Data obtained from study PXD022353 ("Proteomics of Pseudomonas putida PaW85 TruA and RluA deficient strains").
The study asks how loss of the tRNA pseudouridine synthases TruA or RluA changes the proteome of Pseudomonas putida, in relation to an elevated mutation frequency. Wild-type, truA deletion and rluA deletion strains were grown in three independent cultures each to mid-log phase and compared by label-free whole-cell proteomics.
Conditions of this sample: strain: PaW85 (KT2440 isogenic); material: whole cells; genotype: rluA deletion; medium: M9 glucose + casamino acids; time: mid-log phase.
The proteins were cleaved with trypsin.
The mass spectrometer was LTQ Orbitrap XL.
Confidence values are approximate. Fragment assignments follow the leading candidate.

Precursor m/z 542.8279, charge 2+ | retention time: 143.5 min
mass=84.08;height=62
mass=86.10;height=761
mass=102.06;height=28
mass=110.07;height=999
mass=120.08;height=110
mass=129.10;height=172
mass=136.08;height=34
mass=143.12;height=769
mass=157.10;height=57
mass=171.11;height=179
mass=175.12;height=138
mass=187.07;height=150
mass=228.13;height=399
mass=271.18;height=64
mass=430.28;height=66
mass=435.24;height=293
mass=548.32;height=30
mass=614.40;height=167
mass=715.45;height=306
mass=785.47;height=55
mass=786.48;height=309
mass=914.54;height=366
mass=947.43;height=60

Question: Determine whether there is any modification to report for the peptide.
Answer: The answer is no.

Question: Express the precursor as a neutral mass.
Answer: By the relation M = (m/z − 1.00728) × 2, M is 1083.641 Da.

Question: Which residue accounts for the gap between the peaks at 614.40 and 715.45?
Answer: The match is threonine (T): gap 101.05, residue mass 101.05.

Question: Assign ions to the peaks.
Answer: 175.12 -> y1 +R, 430.28 -> y4 +LAA, 614.40 -> y6 +AL, 715.45 -> y7 +T, 786.48 -> y8 +A, 914.54 -> y10 +GA, 171.11 -> b2 +GI, 228.13 -> b3 +G, 143.12 -> a2, 86.10 -> immonium L/I

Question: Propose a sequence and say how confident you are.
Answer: GIGAATALLAAR [99%]

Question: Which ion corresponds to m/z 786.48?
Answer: m/z 786.48 is assigned as y8, that is, the last 8 residues (ATALLAAR), charge 1+.

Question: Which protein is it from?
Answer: 2,3-dihydroxy-2,3-dihydro-p-cumate dehydrogenase (PP_3547, Q88H18), residues 78 to 89.

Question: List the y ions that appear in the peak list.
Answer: y1, y4, y6, y7, y8 and y10.